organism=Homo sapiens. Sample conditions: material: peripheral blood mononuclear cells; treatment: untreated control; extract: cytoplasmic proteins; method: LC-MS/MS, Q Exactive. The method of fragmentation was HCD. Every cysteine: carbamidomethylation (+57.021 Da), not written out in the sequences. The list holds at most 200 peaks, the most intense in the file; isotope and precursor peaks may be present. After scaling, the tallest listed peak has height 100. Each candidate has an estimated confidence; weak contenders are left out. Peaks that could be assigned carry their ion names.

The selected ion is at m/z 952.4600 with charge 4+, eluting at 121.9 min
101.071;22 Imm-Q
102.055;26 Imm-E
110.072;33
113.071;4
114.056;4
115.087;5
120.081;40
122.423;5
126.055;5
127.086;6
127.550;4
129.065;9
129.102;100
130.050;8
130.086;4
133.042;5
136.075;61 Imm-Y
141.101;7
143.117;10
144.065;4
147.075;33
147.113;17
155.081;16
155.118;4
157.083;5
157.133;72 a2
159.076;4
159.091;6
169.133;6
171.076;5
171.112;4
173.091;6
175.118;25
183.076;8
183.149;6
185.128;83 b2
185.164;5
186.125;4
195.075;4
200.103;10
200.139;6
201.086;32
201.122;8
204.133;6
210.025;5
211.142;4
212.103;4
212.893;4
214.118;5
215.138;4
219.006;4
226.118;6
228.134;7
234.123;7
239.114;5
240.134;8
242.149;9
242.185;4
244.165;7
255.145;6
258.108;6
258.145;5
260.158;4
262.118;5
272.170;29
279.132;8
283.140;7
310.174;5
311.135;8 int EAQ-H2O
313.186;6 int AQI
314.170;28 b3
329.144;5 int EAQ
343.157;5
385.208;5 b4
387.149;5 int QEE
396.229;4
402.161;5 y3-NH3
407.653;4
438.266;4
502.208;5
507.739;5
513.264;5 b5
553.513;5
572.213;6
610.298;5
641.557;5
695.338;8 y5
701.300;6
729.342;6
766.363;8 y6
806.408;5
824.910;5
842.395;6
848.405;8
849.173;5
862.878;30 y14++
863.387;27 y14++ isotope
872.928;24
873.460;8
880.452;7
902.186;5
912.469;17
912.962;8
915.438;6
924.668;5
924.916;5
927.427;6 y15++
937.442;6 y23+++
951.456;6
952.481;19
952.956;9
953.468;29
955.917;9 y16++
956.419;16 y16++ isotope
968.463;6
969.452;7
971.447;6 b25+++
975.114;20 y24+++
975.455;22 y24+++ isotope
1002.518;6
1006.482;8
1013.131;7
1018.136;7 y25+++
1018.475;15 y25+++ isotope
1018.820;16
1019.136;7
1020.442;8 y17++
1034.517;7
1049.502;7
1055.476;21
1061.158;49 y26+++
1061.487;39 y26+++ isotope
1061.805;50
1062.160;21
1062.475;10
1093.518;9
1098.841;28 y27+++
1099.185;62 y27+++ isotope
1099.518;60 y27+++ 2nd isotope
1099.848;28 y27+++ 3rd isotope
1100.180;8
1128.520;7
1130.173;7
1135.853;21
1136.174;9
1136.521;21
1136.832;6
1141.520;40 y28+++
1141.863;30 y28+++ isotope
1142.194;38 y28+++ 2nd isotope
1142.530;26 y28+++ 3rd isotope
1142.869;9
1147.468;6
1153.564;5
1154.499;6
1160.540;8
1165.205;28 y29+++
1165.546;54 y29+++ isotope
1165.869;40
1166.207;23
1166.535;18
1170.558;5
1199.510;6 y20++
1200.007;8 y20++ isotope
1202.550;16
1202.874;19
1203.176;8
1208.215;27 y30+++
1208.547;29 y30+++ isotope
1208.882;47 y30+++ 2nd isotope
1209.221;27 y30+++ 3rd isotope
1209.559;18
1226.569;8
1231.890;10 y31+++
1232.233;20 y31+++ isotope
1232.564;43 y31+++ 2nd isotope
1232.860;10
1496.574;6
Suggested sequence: LAEAQIEELRQKTQEEGEERAESEQEAYLRED [high, 90%]
Formula: C157H252N46O64
Calculated mass: 3805.7878 Da
Precursor mass error: +6.0 ppm
Explained intensity: 48%
Neutral mass: 3805.811 Da
Residues the ladder does not order: R10-K12, T13-E15, E19-Q25, Y28-D32